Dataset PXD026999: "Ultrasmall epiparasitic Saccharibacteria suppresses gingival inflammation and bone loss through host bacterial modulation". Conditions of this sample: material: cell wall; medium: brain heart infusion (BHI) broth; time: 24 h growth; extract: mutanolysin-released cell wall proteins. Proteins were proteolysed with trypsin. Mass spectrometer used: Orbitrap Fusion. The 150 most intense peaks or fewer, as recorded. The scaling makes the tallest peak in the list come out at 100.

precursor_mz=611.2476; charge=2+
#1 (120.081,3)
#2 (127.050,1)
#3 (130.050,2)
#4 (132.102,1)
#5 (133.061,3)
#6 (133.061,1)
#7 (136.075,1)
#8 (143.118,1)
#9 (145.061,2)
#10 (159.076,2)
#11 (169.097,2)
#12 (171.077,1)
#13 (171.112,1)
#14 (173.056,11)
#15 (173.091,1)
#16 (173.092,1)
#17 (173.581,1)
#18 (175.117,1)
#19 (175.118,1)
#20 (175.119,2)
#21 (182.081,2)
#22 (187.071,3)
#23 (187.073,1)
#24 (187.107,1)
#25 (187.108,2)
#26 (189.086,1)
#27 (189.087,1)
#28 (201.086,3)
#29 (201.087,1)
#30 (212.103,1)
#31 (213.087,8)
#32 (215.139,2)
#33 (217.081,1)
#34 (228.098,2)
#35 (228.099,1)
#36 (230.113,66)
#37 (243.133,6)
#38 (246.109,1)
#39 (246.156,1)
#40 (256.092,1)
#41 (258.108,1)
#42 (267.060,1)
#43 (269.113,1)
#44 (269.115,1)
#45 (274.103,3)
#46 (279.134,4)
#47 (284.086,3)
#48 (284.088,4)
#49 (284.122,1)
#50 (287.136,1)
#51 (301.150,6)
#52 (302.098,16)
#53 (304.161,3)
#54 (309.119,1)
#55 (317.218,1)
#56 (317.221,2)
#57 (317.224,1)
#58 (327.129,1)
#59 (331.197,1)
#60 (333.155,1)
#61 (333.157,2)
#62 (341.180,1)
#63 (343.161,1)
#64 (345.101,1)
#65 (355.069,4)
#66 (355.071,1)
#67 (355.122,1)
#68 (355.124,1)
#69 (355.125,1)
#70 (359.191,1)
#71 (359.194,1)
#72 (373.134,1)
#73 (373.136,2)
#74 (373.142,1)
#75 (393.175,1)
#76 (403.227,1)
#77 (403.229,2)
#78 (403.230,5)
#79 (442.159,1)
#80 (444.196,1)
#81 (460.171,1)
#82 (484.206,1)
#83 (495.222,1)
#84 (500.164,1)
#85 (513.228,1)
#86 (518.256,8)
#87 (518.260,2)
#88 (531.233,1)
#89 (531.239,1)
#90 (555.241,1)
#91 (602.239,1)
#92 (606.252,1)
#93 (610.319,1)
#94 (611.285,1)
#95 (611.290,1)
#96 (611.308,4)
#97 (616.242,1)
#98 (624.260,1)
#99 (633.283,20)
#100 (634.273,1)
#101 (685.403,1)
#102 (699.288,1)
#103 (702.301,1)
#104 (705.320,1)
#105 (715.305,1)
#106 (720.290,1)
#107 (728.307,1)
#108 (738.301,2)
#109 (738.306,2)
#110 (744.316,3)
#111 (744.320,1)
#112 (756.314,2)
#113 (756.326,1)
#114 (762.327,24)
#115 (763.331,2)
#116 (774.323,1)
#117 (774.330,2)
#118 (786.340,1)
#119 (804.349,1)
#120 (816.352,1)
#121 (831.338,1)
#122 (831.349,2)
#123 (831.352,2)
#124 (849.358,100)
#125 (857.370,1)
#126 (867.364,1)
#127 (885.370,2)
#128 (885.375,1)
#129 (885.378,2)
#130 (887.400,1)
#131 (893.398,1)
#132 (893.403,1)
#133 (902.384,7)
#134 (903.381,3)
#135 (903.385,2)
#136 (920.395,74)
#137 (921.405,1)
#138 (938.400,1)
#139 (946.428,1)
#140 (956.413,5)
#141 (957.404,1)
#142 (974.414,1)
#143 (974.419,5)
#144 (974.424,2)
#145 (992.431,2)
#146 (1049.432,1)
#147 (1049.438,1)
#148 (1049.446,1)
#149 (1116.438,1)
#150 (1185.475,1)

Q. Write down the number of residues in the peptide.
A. 11 amino acid residues.

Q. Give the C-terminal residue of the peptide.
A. It is arginine (R).

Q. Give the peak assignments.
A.
y1: 175.119
y2: 304.161
y3: 403.230
y4: 518.256
y5: 633.283
y6: 762.327
y7: 849.358
y8: 920.395
y9: 1049.438
b2: 173.056
b3: 302.098
b4: 373.136
b5: 460.171
y2-NH3: 287.136
y6-H2O: 744.316
y7-H2O: 831.349
y8-H2O: 902.384
b3-H2O: 284.088
b4-H2O: 355.125
b5-H2O: 442.159
a2: 145.061
a3: 274.103
parent-H2O++: 602.239
internal-AS: 159.076
internal-EA-CO: 173.092
internal-GE: 187.071
internal-SE-CO: 189.087
internal-EA: 201.087
internal-SE: 217.081
internal-GEA: 258.108
y6 M+1: 763.331
y8-H2O M+1: 903.381
y8-H2O M+1: 903.385
y8 M+1: 921.405

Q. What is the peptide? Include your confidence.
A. DGEASEDDVER
Assignment confidence: 0.99